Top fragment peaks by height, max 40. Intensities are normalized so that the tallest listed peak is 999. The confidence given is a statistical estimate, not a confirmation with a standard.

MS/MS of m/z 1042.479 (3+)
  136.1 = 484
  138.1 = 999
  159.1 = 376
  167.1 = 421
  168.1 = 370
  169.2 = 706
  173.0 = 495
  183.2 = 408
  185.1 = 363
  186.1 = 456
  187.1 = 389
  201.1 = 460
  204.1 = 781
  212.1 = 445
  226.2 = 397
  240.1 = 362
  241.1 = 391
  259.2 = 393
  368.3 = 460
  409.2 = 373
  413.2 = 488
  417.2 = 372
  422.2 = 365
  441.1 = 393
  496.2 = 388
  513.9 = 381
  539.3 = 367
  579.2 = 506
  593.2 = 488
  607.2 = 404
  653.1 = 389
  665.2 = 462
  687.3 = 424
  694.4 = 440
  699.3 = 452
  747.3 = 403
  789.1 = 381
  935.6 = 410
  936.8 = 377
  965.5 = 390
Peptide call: no confident match
Measured neutral mass: 3124.415 Da

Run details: Sampled organism(s): Mus musculus. Recorded on Orbitrap Fusion Lumos. Fragment masses are of low resolution, good to about 0.5 m/z.